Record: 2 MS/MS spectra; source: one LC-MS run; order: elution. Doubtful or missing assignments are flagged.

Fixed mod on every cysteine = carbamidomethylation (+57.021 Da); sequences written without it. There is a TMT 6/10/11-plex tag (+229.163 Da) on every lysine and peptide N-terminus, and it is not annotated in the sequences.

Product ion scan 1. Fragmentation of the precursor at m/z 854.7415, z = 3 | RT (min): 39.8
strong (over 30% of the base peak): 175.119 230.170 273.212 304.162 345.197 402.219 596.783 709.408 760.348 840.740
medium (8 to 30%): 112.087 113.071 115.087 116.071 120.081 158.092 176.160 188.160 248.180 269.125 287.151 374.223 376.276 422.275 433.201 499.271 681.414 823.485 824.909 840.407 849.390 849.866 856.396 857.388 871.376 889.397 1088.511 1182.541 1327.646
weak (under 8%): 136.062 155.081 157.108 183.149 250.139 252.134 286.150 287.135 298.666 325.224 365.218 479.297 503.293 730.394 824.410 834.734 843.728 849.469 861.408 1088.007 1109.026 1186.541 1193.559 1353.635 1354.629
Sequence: DGPPLRGSN[+0.9840]MDFREPTEEER (prob. 80%) / DGPPLRGSNMDFREPTEEER as its M+1 isotope (prob. 10%)
The 1 Da shift has two readings: isotope or deamidation.
Fragment ions for the first candidate:
m/z 175.119: y1
m/z 304.162: y2
m/z 433.201: y3
m/z 760.348: y6
m/z 889.397: y7
m/z 596.783: y9^2+
m/z 345.197: b1
m/z 402.219: b2
m/z 499.271: b3
m/z 709.408: b5
m/z 157.108: y1-H2O
m/z 158.092: y1-NH3
m/z 286.150: y2-H2O
m/z 287.135: y2-NH3
m/z 871.376: y7-H2O
m/z 1353.635: b11-NH3
m/z 374.223: a2
m/z 681.414: a5
m/z 155.081: int GP
m/z 252.134: int GPP
m/z 365.218: int GPPL
m/z 112.087: immonium R-NH3
m/z 120.081: immonium F
m/z 230.170: cleaved tag
m/z 1354.629: b11-NH3 13C

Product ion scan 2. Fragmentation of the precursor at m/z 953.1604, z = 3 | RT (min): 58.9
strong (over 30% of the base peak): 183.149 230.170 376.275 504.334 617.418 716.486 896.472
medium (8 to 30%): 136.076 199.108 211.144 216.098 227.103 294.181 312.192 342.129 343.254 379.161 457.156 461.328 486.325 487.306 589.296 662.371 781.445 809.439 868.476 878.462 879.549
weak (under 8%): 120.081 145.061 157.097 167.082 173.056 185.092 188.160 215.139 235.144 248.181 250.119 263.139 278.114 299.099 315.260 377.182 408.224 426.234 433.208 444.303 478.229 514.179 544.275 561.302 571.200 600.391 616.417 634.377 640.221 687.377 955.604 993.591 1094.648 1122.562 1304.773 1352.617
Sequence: LTW[+31.9898]FSPEDDGGSPITNYVIQK (prob. 90%)
Fragment ions:
m/z 376.275: y1
m/z 504.334: y2
m/z 617.418: y3
m/z 716.486: y4
m/z 879.549: y5
m/z 993.591: y6
m/z 1094.648: y7
m/z 1304.773: y9
m/z 343.254: b1
m/z 444.303: b2
m/z 662.371: b3
m/z 809.439: b4
m/z 896.472: b5
m/z 1122.562: b7
m/z 1352.617: b9
m/z 486.325: y2-H2O
m/z 487.306: y2-NH3
m/z 600.391: y3-NH3
m/z 878.462: b5-H2O
m/z 315.260: a1
m/z 634.377: a3
m/z 781.445: a4
m/z 868.476: a5
m/z 145.061: int GS
m/z 157.097: int SP-CO
m/z 167.082: int SP-H2O
m/z 173.056: int DG
m/z 183.149: int PI-CO
m/z 185.092: int SP
m/z 199.108: int PE-CO
m/z 211.144: int PI
m/z 215.139: int IT
m/z 216.098: int TN
m/z 227.103: int PE
m/z 235.144: int YV-CO
m/z 250.119: int NY-CO
m/z 263.139: int YV
m/z 278.114: int NY
m/z 294.181: int PIT-H2O
m/z 312.192: int PIT
m/z 342.129: int PED
m/z 377.182: int NYV
m/z 379.161: int TNY
m/z 426.234: int PITN
m/z 457.156: int PEDD
m/z 478.229: int TNYV
m/z 514.179: int PEDDG
m/z 571.200: int PEDDGG
m/z 589.296: int PITNY
m/z 120.081: immonium F
m/z 136.076: immonium Y
m/z 230.170: cleaved tag

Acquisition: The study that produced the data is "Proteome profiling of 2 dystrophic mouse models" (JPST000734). In terms of species, the sample is from Mus musculus. Sample conditions: strain: C57BL/6 background; material: tibialis anterior muscle; health: mixed: healthy and Duchenne muscular dystrophy models; time: 16 weeks of age; multiplexed genotypes: wild type, mdx, mdx52 (3 mice each); fraction: IEF fraction 17. Digestion enzyme: trypsin. Instrument used: Q Exactive. Fragmentation used: HCD.